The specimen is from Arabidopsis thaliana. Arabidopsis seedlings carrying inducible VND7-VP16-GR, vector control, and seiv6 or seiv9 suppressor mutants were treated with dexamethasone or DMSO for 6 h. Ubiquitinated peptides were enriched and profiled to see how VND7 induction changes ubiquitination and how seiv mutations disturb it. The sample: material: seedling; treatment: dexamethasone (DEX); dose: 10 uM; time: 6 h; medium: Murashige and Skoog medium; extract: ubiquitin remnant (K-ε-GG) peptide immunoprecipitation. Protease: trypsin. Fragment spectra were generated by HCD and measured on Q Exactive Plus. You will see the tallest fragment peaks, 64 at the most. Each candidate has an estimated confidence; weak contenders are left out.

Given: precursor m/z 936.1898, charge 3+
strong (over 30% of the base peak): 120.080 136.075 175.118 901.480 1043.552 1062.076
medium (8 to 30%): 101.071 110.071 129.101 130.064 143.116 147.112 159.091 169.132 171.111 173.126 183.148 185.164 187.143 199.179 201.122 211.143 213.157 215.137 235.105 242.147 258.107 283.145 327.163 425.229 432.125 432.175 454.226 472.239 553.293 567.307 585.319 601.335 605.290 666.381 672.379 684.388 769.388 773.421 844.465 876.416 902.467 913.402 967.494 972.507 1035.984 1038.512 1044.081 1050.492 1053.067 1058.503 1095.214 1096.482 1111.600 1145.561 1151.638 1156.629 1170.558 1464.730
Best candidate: AADLTLVPSAAIGK(+114.04)DLIAAGATAANQLR - 0.90
PTMs: a diglycine remnant of ubiquitin on K14; Elemental formula: C121H208N36O40; Calculated monoisotopic mass: 2805.5349 Da; Precursor error: +4.5 ppm; Intensity explained: 43%; Bonds covered: 13 of 27; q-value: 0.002; Observed mass: 2805.548 Da; Residues the ladder does not order: A1-D3, L4-T5, P8-L16, A24-L27
Identified fragments: 175.118 is y1, 601.335 is y5, 672.379 is y6, 773.421 is y7, 844.465 is y8, 901.480 is y9, 972.507 is y10, 1043.552 is y11, 1156.629 is y12, 1062.076 is y21²⁺, 1111.600 is y22²⁺, 258.107 is b3, 472.239 is b5, 585.319 is b6, 684.388 is b7, 1053.067 is y21-H2O²⁺, 454.226 is b5-H2O, 567.307 is b6-H2O, 666.381 is b7-H2O, 242.147 is int AIG, 327.163 is int PSAA, 101.071 is immonium Q